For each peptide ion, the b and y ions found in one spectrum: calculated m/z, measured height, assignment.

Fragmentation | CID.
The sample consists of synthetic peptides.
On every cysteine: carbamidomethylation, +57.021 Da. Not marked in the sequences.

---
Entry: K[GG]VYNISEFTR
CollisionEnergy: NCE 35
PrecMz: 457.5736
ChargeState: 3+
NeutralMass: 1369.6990
ms2:
  - [175.119, 5, "y1"]
  - [276.167, 12, "y2"]
  - [310.164, 2, "b4^2+"]
  - [320.158, 59, "y5^2+"]
  - [342.214, 5, "b2"]
  - [366.706, 46, "b5^2+"]
  - [376.701, 7, "y6^2+"]
  - [410.222, 89, "b6^2+"]
  - [423.235, 63, "y3"]
  - [433.722, 28, "y7^2+"]
  - [474.743, 19, "b7^2+"]
  - [505.277, 2, "b3"]
  - [515.254, 5, "y8^2+"]
  - [548.277, 4, "b8^2+"]
  - [552.278, 82, "y4"]
  - [598.801, 2, "b9^2+"]
  - [619.320, 57, "b4"]
  - [639.310, 100, "y5"]
  - [732.404, 44, "b5"]
  - [819.436, 5, "b6"]
  - [948.479, 1, "b7"]

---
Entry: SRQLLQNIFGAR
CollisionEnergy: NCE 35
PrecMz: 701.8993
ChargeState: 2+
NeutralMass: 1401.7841
ms2:
  - [244.140, 13, "b2"]
  - [303.178, 10, "y3"]
  - [339.190, 2, "y6^2+"]
  - [363.716, 2, "b6^2+"]
  - [372.199, 5, "b3"]
  - [403.219, 2, "y7^2+"]
  - [450.246, 26, "y4"]
  - [459.761, 6, "y8^2+"]
  - [477.280, 5, "b8^2+"]
  - [485.283, 8, "b4"]
  - [550.814, 2, "b9^2+"]
  - [563.330, 20, "y5"]
  - [579.325, 6, "b10^2+"]
  - [580.333, 9, "y10^2+"]
  - [598.367, 16, "b5"]
  - [614.844, 5, "b11^2+"]
  - [658.383, 100, "y11^2+"]
  - [677.373, 29, "y6"]
  - [726.426, 15, "b6"]
  - [805.432, 48, "y7"]
  - [840.469, 22, "b7"]
  - [918.516, 47, "y8"]
  - [953.553, 33, "b8"]
  - [1031.600, 32, "y9"]
  - [1100.621, 29, "b9"]
  - [1157.643, 17, "b10"]
  - [1159.658, 55, "y10"]
  - [1228.680, 30, "b11"]
  - [1315.759, 1, "y11"]

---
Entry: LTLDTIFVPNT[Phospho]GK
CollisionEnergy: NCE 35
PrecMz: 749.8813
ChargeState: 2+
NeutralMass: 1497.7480
ms2:
  - [215.139, 1, "b2"]
  - [328.223, 1, "b3"]
  - [385.148, 2, "y3"]
  - [443.250, 11, "b4"]
  - [478.236, 2, "y8^2+"]
  - [499.191, 5, "y4"]
  - [528.760, 1, "y9^2+"]
  - [544.298, 10, "b5"]
  - [586.273, 7, "y10^2+"]
  - [596.244, 100, "y5"]
  - [642.815, 9, "y11^2+"]
  - [657.382, 23, "b6"]
  - [693.339, 11, "y12^2+"]
  - [695.312, 44, "y6"]
  - [804.450, 8, "b7"]
  - [842.381, 76, "y7"]
  - [903.519, 19, "b8"]
  - [955.465, 14, "y8"]
  - [1000.571, 2, "b9"]
  - [1056.513, 11, "y9"]
  - [1114.614, 1, "b10"]
  - [1171.539, 7, "y10"]
  - [1284.624, 4, "y11"]
  - [1352.650, 1, "b12"]

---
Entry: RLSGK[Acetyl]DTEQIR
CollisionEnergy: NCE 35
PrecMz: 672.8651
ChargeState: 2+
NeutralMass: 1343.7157
ms2:
  - [270.192, 4, "b2"]
  - [288.203, 3, "y2"]
  - [357.224, 6, "b3"]
  - [381.193, 5, "y6^2+"]
  - [400.717, 3, "b7^2+"]
  - [414.246, 4, "b4"]
  - [416.262, 17, "y3"]
  - [465.238, 3, "b8^2+"]
  - [466.246, 3, "y7^2+"]
  - [494.757, 1, "y8^2+"]
  - [529.267, 4, "b9^2+"]
  - [538.273, 2, "y9^2+"]
  - [545.304, 6, "y4"]
  - [584.352, 12, "b5"]
  - [585.809, 5, "b10^2+"]
  - [594.815, 4, "y10^2+"]
  - [646.352, 100, "y5"]
  - [699.378, 87, "b6"]
  - [761.379, 6, "y6"]
  - [800.426, 8, "b7"]
  - [929.469, 27, "b8"]
  - [931.484, 4, "y7"]
  - [988.506, 5, "y8"]
  - [1057.527, 22, "b9"]
  - [1075.538, 10, "y9"]
  - [1170.611, 21, "b10"]
  - [1188.622, 14, "y10"]

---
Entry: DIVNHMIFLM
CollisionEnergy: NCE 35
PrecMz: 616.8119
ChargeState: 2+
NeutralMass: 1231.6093
ms2:
  - [229.118, 1, "b2"]
  - [263.142, 11, "y2"]
  - [410.211, 32, "y3"]
  - [485.744, 15, "b8^2+"]
  - [502.756, 2, "y8^2+"]
  - [523.295, 2, "y4"]
  - [542.286, 79, "b9^2+"]
  - [559.298, 1, "y9^2+"]
  - [579.289, 2, "b5"]
  - [710.329, 2, "b6"]
  - [823.413, 100, "b7"]
  - [905.437, 2, "y7"]
  - [970.482, 50, "b8"]
  - [1004.506, 3, "y8"]
  - [1083.566, 38, "b9"]

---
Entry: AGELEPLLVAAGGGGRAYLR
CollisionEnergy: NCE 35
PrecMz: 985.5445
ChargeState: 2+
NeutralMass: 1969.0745
ms2:
  - [371.193, 2, "b4"]
  - [451.266, 2, "y3"]
  - [500.235, 2, "b5"]
  - [522.303, 5, "y4"]
  - [574.320, 2, "y12^2+"]
  - [630.862, 4, "y13^2+"]
  - [678.405, 1, "y5"]
  - [710.372, 3, "b7"]
  - [735.931, 100, "y15^2+"]
  - [792.448, 2, "y7"]
  - [800.452, 6, "y16^2+"]
  - [823.456, 4, "b8"]
  - [841.947, 3, "b18^2+"]
  - [849.469, 3, "y8"]
  - [856.994, 45, "y17^2+"]
  - [906.490, 5, "y9"]
  - [921.515, 8, "y18^2+"]
  - [922.524, 8, "b9"]
  - [950.026, 4, "y19^2+"]
  - [977.528, 9, "y10"]
  - [1048.565, 6, "y11"]
  - [1064.599, 1, "b11"]
  - [1147.633, 4, "y12"]
  - [1260.717, 2, "y13"]
  - [1448.786, 3, "b16"]
  - [1470.854, 5, "y15"]
  - [1682.886, 2, "b18"]
  - [1795.970, 7, "b19"]

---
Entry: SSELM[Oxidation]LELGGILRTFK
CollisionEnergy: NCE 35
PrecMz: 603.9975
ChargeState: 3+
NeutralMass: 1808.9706
ms2:
  - [175.071, 1, "b2"]
  - [304.114, 3, "b3"]
  - [389.253, 1, "y6^2+"]
  - [417.198, 3, "b4"]
  - [446.274, 4, "y8^2+"]
  - [502.816, 11, "y9^2+"]
  - [564.233, 2, "b5"]
  - [567.338, 8, "y10^2+"]
  - [623.880, 23, "y11^2+"]
  - [697.397, 45, "y12^2+"]
  - [753.939, 74, "y13^2+"]
  - [806.360, 2, "b7"]
  - [818.461, 100, "y14^2+"]
  - [861.977, 9, "y15^2+"]

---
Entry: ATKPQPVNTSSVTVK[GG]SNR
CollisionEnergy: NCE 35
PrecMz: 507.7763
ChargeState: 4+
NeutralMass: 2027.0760
ms2:
  - [173.092, 1, "b2"]
  - [263.653, 1, "b5^2+"]
  - [289.162, 1, "y2"]
  - [309.670, 2, "y4^2+"]
  - [312.179, 7, "b6^2+"]
  - [359.204, 2, "y5^2+"]
  - [361.713, 19, "b7^2+"]
  - [376.194, 4, "y3"]
  - [409.728, 4, "y6^2+"]
  - [418.735, 2, "b8^2+"]
  - [436.229, 3, "y11^3+"]
  - [459.262, 1, "y7^2+"]
  - [469.259, 2, "b9^2+"]
  - [526.298, 7, "b5"]
  - [546.294, 5, "y9^2+"]
  - [576.639, 3, "y15^3+"]
  - [580.648, 2, "b16^3+"]
  - [596.818, 6, "y10^2+"]
  - [618.332, 3, "y4"]
  - [619.338, 8, "y16^3+"]
  - [653.839, 100, "y11^2+"]
  - [656.349, 5, "b13^2+"]
  - [703.373, 2, "y12^2+"]
  - [717.400, 1, "y5"]
  - [722.420, 2, "b7"]
  - [751.900, 5, "y13^2+"]
  - [818.448, 2, "y6"]

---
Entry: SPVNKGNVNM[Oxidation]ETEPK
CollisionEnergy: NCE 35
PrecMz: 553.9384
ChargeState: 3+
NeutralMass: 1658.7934
ms2:
  - [185.092, 9, "b2"]
  - [187.108, 1, "y3^2+"]
  - [237.632, 1, "y4^2+"]
  - [244.166, 58, "y2"]
  - [263.653, 2, "b5^2+"]
  - [284.160, 29, "b3"]
  - [292.164, 1, "b6^2+"]
  - [349.185, 1, "b7^2+"]
  - [373.208, 9, "y3"]
  - [375.671, 16, "y6^2+"]
  - [398.203, 1, "b4"]
  - [398.719, 14, "b8^2+"]
  - [432.692, 39, "y7^2+"]
  - [455.741, 9, "b9^2+"]
  - [474.256, 39, "y4"]
  - [482.226, 21, "y8^2+"]
  - [526.298, 60, "b5"]
  - [529.258, 36, "b10^2+"]
  - [539.248, 21, "y9^2+"]
  - [567.758, 45, "y10^2+"]
  - [583.320, 6, "b6"]
  - [593.780, 10, "b11^2+"]
  - [603.298, 54, "y5"]
  - [631.806, 4, "y11^2+"]
  - [644.304, 11, "b12^2+"]
  - [688.827, 100, "y12^2+"]
  - [697.363, 15, "b7"]
  - [708.825, 25, "b13^2+"]
  - [738.362, 64, "y13^2+"]
  - [750.334, 45, "y6"]
  - [757.351, 7, "b14^2+"]
  - [786.888, 5, "y14^2+"]
  - [796.431, 26, "b8"]
  - [864.377, 37, "y7"]
  - [910.474, 6, "b9"]
  - [963.445, 3, "y8"]
  - [1134.510, 5, "y10"]

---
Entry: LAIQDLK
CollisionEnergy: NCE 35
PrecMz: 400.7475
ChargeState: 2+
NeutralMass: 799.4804
ms2:
  - [147.113, 2, "y1"]
  - [185.128, 31, "b2"]
  - [260.197, 28, "y2"]
  - [298.213, 5, "b3"]
  - [308.687, 11, "y5^2+"]
  - [375.224, 5, "y3"]
  - [426.271, 2, "b4"]
  - [503.282, 20, "y4"]
  - [541.298, 24, "b5"]
  - [616.366, 100, "y5"]
  - [654.382, 2, "b6"]
  - [687.404, 18, "y6"]

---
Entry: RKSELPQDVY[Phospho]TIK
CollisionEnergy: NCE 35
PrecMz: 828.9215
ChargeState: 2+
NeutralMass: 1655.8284
ms2:
  - [285.203, 14, "b2"]
  - [356.211, 3, "b6^2+"]
  - [361.245, 9, "y3"]
  - [372.235, 7, "b3"]
  - [409.688, 4, "y6^2+"]
  - [473.718, 13, "y7^2+"]
  - [477.754, 3, "b8^2+"]
  - [501.278, 31, "b4"]
  - [522.244, 2, "y8^2+"]
  - [527.288, 10, "b9^2+"]
  - [578.786, 2, "y9^2+"]
  - [604.274, 28, "y4"]
  - [614.362, 74, "b5"]
  - [643.307, 12, "y10^2+"]
  - [648.803, 14, "b10^2+"]
  - [686.823, 6, "y11^2+"]
  - [699.327, 31, "b11^2+"]
  - [703.343, 71, "y5"]
  - [711.415, 15, "b6"]
  - [750.871, 12, "y12^2+"]
  - [755.869, 75, "b12^2+"]
  - [818.370, 17, "y6"]
  - [839.473, 20, "b7"]
  - [946.428, 5, "y7"]
  - [954.500, 100, "b8"]
  - [1043.481, 62, "y8"]
  - [1053.569, 34, "b9"]
  - [1156.565, 23, "y9"]
  - [1285.608, 6, "y10"]
  - [1296.598, 12, "b10"]
  - [1372.640, 19, "y11"]
  - [1397.646, 5, "b11"]
  - [1500.734, 1, "y12"]
  - [1510.730, 10, "b12"]

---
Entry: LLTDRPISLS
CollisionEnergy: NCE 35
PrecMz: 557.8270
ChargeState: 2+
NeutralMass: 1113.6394
ms2:
  - [219.134, 4, "y2"]
  - [227.175, 14, "b2"]
  - [306.166, 3, "y3"]
  - [328.223, 3, "b3"]
  - [443.250, 2, "b4"]
  - [444.743, 4, "y8^2+"]
  - [448.764, 16, "b8^2+"]
  - [501.285, 13, "y9^2+"]
  - [505.306, 100, "b9^2+"]
  - [516.303, 8, "y5"]
  - [599.351, 9, "b5"]
  - [672.404, 5, "y6"]
  - [696.404, 2, "b6"]
  - [787.431, 7, "y7"]
  - [809.488, 18, "b7"]
  - [888.479, 62, "y8"]
  - [896.520, 20, "b8"]
  - [1001.563, 2, "y9"]
  - [1009.604, 4, "b9"]

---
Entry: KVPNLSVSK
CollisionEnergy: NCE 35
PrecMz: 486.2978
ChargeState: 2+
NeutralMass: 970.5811
ms2:
  - [210.626, 1, "y4^2+"]
  - [228.171, 10, "b2"]
  - [372.716, 10, "y7^2+"]
  - [420.245, 1, "y4"]
  - [422.250, 4, "y8^2+"]
  - [738.451, 2, "b7"]
  - [744.425, 100, "y7"]
  - [825.483, 2, "b8"]
  - [843.493, 15, "y8"]